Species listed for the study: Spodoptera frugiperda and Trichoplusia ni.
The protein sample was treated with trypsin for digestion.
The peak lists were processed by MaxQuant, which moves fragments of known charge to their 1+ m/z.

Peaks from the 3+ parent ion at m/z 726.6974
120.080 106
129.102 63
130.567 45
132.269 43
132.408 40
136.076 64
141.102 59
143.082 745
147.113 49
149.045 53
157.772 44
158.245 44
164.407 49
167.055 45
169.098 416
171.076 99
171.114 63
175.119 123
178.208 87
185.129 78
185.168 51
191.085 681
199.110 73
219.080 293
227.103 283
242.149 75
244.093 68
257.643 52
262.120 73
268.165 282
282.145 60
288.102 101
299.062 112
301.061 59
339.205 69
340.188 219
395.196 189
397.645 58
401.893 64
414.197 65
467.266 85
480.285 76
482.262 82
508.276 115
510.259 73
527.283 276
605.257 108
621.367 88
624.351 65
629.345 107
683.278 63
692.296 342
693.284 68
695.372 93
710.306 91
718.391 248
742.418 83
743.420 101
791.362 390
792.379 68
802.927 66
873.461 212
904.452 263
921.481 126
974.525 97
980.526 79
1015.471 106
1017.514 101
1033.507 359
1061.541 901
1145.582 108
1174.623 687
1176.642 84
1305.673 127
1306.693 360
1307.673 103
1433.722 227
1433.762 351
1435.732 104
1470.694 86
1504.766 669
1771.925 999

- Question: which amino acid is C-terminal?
  Arginine (R).

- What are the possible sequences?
  SMSTPAVAQMLSTMLYYKR (99%)

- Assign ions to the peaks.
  {"136.08": "imm(Y)", "175.12": "y1", "191.09": "a2", "219.08": "b2", "242.15": "int. AVA", "268.17": "int. PAV", "288.10": "b3-H2O", "339.21": "int. PAVA", "629.35": "y4", "742.42": "y5", "873.46": "y6", "974.53": "y7", "1061.54": "y8", "1174.62": "y9", "1305.67": "y10", "1433.72": "y11", "1504.77": "y12", "1771.93": "y15"}

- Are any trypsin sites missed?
  1, namely after K18.

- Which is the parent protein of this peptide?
  Proteasome subunit beta type-1 (LOC118265820, A0A2H1W3L5, Spodoptera frugiperda), residues 101 to 119; number of other genes with the same peptide: 1.

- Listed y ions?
  y1, y4, y5, y6, y7, y8, y9, y10, y11, y12 and y15.